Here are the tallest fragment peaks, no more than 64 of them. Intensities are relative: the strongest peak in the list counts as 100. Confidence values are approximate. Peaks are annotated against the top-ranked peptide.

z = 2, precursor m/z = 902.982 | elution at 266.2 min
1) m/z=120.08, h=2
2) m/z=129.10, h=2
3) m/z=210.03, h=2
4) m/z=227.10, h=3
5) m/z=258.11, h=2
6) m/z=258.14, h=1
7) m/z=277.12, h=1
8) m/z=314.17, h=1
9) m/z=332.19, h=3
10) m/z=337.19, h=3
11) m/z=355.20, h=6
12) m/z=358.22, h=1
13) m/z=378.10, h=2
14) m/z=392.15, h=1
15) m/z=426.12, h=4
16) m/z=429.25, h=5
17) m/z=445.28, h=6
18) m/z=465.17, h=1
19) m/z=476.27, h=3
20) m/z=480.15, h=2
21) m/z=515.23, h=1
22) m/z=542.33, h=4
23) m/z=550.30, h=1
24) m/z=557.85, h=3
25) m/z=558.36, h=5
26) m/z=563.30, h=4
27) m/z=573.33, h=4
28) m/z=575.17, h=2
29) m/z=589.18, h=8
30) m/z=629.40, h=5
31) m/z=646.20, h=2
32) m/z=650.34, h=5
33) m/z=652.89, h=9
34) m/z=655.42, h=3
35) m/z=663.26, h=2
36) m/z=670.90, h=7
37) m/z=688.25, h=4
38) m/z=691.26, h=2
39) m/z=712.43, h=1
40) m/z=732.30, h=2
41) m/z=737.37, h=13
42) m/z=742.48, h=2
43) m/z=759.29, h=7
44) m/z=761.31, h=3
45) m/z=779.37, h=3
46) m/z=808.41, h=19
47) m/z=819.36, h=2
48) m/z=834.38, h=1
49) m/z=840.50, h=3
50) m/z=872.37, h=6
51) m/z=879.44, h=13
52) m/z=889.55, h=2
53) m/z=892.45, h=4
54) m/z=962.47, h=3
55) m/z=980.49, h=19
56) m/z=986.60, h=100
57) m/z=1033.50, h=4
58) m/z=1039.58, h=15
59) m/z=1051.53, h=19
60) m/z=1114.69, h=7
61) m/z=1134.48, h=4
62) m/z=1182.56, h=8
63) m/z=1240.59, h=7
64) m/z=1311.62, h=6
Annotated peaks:
mz,ion
332.19,y4
445.28,y5 +L
558.36,y6 +I
629.40,y7 +A
742.48,y8 +L
889.55,y9 +F
986.60,y10 +P
1114.69,y11 +K
557.85,y11^2
670.90,y13^2 +PE
314.17,b3 +ALE
465.17,b4 +C(+47.98)
691.26,b6 +PE
819.36,b7 +K
129.10,y1-18
258.14,y3-17
663.26,a6
337.19,internal PEK-18
355.20,internal PEK
358.22,internal PFL
378.10,internal EC(+47.98)P
429.25,internal PFLA
542.33,internal PFLAI
655.42,internal PFLAIL
120.08,imm(F)
Proposed peptide: ALEC(+47.98)PEKPFLAILGGAK, probability 90%
Calculated mass: 1803.9441 Da
Backbone bonds with an ion: 10 of 16
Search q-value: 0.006
Protein match: Phosphoglycerate kinase (BN1205_009660, B9QI15)
Organism: Toxoplasma gondii
Observed mass: 1803.949 Da
Order not fixed by the main ion series: A1-E3, P5-E6, G14-K17

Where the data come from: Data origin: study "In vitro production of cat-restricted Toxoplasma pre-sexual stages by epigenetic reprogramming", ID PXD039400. Species in the dataset: Homo sapiens and Toxoplasma gondii RH. Recorded for this sample: strain: RH AP2XII-1 mAID / AP2XI-2 mAID; material: infected human foreskin fibroblast cells; genotype: AP2XII-1 and AP2XI-2 conditional double knockdown (auxin-inducible degron); treatment: indole-3-acetic acid (AP2 depletion); time: 48 h; medium: DMEM with 10% fetal bovine serum. Proteins were digested with trypsin. The instrument was Q Exactive HF.